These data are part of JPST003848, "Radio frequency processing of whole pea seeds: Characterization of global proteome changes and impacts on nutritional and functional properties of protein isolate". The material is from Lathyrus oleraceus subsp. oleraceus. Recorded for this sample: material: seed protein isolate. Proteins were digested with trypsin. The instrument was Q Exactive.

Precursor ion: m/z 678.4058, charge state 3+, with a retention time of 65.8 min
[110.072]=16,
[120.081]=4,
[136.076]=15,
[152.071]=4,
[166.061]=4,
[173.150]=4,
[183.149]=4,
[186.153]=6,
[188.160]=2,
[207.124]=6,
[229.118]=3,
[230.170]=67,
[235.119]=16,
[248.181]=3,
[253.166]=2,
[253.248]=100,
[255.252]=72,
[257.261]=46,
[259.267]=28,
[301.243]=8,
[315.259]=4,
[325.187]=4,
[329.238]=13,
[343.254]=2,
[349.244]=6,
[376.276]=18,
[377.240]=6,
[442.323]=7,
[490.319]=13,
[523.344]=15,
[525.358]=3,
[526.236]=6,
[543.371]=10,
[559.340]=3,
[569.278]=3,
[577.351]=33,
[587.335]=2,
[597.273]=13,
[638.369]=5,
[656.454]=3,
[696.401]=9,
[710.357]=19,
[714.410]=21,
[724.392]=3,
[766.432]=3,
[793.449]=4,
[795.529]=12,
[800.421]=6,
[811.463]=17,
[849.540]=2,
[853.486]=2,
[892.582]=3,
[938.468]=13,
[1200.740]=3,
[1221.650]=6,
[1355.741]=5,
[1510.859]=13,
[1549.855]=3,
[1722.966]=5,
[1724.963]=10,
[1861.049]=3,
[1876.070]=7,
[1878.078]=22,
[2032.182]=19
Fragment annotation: y1 (376.276), y2 (523.344), y3 (638.369), y4 (766.432), y8 (1221.650), b1 (329.238), b2 (442.323), b3 (543.371), b4 (656.454), b11 (1510.859), b3-H2O (525.358), b5-NH3 (795.529), b6-NH3 (892.582), a1 (301.243), F immonium (120.081), tag ion (230.170)
Best candidate: [TMT6plex]-VITLRPLNMQDFK[TMT6plex]
Confidence: high
Mass error: +2.3 ppm
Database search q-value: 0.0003
Neutral mass: 2032.196 Da
Order not shown by the fragments: P6-M9